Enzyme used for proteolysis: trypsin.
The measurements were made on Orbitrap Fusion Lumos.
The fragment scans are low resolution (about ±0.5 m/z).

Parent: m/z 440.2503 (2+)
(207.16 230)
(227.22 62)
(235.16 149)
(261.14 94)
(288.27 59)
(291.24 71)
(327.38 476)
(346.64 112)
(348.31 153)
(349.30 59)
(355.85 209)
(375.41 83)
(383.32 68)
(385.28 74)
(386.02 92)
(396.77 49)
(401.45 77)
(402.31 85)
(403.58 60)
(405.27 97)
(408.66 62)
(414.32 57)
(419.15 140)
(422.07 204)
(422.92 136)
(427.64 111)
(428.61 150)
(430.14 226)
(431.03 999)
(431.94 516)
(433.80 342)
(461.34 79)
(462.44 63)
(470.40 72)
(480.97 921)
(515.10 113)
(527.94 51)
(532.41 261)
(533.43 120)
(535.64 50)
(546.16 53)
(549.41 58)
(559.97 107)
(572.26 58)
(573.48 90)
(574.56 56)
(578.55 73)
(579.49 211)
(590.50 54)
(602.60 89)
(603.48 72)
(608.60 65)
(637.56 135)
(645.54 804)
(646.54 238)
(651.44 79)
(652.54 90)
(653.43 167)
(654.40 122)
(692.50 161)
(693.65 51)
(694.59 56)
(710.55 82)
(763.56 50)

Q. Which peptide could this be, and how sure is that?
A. SFLLQGSK (prob. 99%)

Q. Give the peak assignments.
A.
m/z 207.16: a2
m/z 235.16: b2
m/z 291.24: y3
m/z 348.31: b3
m/z 402.31: y4-NH3
m/z 431.03: prec-H2O^2+
m/z 461.34: b4
m/z 532.41: y5
m/z 533.43: y5 M+1
m/z 645.54: y6

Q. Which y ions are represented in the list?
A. y3, y5 and y6.